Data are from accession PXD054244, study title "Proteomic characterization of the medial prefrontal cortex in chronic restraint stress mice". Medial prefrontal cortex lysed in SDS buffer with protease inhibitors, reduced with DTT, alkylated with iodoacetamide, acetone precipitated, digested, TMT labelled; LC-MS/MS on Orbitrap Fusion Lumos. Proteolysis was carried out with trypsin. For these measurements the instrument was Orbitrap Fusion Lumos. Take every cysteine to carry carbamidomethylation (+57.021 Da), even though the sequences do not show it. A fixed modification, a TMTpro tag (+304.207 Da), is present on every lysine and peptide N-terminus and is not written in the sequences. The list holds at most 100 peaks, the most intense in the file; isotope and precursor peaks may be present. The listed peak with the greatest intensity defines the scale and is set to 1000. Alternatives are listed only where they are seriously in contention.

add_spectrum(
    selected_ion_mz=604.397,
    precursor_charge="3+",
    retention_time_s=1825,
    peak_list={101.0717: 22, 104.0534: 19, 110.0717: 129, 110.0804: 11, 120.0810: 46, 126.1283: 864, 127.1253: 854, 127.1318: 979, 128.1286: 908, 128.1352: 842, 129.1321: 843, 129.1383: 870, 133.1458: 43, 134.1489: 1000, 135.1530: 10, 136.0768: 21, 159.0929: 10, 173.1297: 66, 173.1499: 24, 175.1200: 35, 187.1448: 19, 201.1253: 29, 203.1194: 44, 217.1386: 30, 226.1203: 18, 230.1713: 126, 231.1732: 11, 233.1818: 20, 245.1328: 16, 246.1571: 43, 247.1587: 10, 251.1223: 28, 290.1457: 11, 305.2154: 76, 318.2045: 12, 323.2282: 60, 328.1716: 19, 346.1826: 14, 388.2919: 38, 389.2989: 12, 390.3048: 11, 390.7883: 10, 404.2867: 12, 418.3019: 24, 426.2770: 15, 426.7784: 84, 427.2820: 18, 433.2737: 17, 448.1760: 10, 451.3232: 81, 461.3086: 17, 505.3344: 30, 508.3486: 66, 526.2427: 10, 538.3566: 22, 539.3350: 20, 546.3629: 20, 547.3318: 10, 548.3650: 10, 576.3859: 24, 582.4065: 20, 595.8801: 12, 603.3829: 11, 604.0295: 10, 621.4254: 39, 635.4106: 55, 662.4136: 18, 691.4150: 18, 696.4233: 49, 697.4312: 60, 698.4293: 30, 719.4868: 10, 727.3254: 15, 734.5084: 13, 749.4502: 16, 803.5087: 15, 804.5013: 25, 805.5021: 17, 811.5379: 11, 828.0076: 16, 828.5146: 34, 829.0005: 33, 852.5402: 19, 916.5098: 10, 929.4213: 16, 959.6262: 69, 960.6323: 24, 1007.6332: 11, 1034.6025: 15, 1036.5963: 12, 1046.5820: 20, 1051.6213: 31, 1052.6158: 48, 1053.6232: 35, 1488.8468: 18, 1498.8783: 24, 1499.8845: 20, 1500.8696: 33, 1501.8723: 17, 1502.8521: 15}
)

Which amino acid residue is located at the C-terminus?
Residue: lysine (K).

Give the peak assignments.
101.07 is immonium Q | 126.13 is reporter ion | 127.13 is reporter ion | 127.13 is reporter ion | 128.13 is reporter ion | 128.14 is reporter ion | 129.13 is reporter ion | 129.14 is reporter ion | 133.15 is reporter ion | 134.15 is reporter ion | 135.15 is reporter ion | 246.16 is y2-NH3++ | 305.22 is cleaved tag | 426.78 is b2++ | 427.28 is b2++ isotope | 451.32 is y1 | 508.35 is y2 | 539.34 is b4++ | 595.88 is b5++ | 621.43 is y3 | 734.51 is y4 | 852.54 is b2 | 959.63 is y6 | 960.63 is y6 isotope

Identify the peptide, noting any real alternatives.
{"KDPQLLGK": 0.90}

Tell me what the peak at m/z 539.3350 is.
The ion observed at m/z 539.3350 is b4++. It represents the first 4 residues (KDPQ), charge 2+.